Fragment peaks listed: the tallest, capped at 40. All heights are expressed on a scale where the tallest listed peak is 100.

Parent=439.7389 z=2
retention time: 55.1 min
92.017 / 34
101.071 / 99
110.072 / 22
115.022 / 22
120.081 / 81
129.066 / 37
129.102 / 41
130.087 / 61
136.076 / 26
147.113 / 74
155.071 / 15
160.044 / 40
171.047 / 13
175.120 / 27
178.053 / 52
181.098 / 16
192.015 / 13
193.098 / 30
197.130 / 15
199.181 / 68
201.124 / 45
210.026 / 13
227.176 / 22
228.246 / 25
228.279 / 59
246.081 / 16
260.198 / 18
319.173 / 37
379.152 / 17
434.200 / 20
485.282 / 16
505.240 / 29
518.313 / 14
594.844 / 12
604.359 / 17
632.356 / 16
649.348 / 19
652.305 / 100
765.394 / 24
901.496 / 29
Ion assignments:
175.120 → y1 +R
319.173 → y3 +GS
434.200 → y4 +D
505.240 → y5 +A
652.305 → y6 +F
765.394 → y7 +L
227.176 → b2 +IL
199.181 → a2
120.081 → imm F
Candidate: ILFADGSR
Probability: 0.99
Mods: none
Elemental formula: C39H63N11O12
Calculated monoisotopic mass: 877.4658 Da
Error: -2.9 ppm
Observed mass: 877.463 Da
Stretches of unproven order: G6-S7

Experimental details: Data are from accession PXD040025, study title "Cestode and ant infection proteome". The sample derives from Temnothorax nylanderi. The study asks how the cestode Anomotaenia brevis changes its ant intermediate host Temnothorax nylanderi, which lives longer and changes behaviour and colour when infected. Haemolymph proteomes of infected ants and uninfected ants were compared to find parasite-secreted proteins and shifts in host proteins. Enzymatic digestion was performed using trypsin. Note that the data were acquired on Q Exactive HF with HCD fragmentation.